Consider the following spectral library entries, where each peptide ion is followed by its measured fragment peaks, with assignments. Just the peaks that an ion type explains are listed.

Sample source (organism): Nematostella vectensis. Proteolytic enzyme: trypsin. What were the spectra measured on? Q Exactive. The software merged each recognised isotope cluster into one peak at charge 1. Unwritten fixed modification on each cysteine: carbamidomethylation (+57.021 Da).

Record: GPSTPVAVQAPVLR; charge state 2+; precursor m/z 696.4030
'1237.728': 3.60 <y12>
'1150.696': 3.94 <y11>
'1132.678': 4.28 <y11-H2O>
'1049.646': 100.00 <y10>
'952.591': 9.15 <y9>
'853.526': 27.69 <y8>
'782.489': 15.22 <y7>
'683.419': 20.94 <y6>
'555.364': 7.71 <y5>
'484.323': 7.42 <y4>
'367.234': 1.01 <int. PVAV>
'343.161': 5.69 <b4>
'325.150': 19.62 <b4-H2O>
'315.166': 3.45 <a4>
'298.173': 1.98 <int. TPV>
'297.156': 6.85 <int. QAP>
'268.165': 6.29 <int. PVA>
'242.113': 4.75 <b3>
'224.103': 6.26 <b3-H2O>
'197.128': 6.45 <int. PV>
'185.092': 2.67 <int. PS>
'175.119': 8.73 <y1>
'169.134': 8.13 <int. PV-CO>
'169.097': 1.82 <int. AP>
'167.082': 2.32 <int. PS-H2O>
'157.097': 1.72 <int. PS-CO>
'155.081': 14.28 <b2>
'127.087': 13.29 <a2>
'101.071': 2.17 <imm. Q>
Probability correct: 99%

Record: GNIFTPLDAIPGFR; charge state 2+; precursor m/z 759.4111
'1233.658': 19.09 <y11>
'1215.649': 6.12 <y11-H2O>
'1086.593': 26.81 <y10>
'985.546': 100.00 <y9>
'888.488': 6.55 <y8>
'775.408': 9.95 <y7>
'660.385': 22.39 <y6>
'533.269': 7.93 <b5>
'516.245': 7.18 <b5-NH3>
'515.266': 4.59 <b5-H2O>
'505.276': 4.45 <a5>
'476.261': 30.88 <y4>
'459.234': 6.52 <y4-NH3>
'326.170': 7.32 <int. PLD>
'285.156': 25.81 <b3>
'257.161': 9.15 <a3>
'249.123': 6.63 <int. FT>
'229.118': 6.71 <int. LD>
'228.134': 53.37 <int. NI>
'211.144': 4.62 <int. PL>
'201.123': 8.20 <int. LD-CO>
'200.140': 9.50 <int. NI-CO>
'183.149': 6.04 <int. PL-CO>
'175.119': 5.99 <y1>
'172.072': 30.49 <b2>
'120.081': 31.37 <imm. F>
Probability correct: 99%